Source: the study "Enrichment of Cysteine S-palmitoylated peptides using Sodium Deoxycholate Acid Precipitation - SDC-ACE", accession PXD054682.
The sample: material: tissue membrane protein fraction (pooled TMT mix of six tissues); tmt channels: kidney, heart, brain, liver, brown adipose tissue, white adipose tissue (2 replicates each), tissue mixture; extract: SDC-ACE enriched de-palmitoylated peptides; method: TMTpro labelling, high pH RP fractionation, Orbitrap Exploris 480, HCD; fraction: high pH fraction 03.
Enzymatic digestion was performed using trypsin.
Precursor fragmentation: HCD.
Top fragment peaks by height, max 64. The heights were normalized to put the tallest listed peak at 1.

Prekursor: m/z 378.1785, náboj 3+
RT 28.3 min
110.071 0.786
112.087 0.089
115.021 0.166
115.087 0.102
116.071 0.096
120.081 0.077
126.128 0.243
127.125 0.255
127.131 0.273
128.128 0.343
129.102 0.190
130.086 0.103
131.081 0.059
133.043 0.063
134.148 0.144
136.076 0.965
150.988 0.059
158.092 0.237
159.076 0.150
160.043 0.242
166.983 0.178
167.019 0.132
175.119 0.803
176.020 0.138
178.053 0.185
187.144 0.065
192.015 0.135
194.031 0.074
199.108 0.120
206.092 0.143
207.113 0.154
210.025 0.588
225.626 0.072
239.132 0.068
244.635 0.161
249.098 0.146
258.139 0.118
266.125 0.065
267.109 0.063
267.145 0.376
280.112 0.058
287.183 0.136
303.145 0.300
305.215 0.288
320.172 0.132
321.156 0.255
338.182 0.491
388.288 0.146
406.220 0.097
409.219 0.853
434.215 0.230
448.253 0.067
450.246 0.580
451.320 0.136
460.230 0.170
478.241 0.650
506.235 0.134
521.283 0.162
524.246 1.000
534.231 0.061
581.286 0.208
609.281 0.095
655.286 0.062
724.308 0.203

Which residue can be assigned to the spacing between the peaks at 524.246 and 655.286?
The gap equals 131.040 and corresponds to methionine (M), which has a residue mass of 131.040.

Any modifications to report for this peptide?
None to report.

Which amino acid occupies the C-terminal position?
R, arginine.

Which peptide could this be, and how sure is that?
YRGTMDAYR
Confidence: very strong, 99%

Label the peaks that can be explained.
524.246 (y4) | 136.076 (Y immonium) | 409.219 (y3) | 175.119 (y1) | 478.241 (b4) | 450.246 (a4) | 338.182 (y2) | 303.145 (b2-NH3) | 321.156 (y2-NH3) | 158.092 (y1-NH3) | 581.286 (a5) | 724.308 (b6) | 460.230 (b4-H2O) | 159.076 (GT internal) | 506.235 (y4-H2O) | 320.172 (b2) | 609.281 (b5) | 112.087 (R-NH3 immonium) | 655.286 (y5) | 131.081 (GT-CO internal)

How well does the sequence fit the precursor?
The error is +0.5 ppm, given a calculated m/z of 378.1783.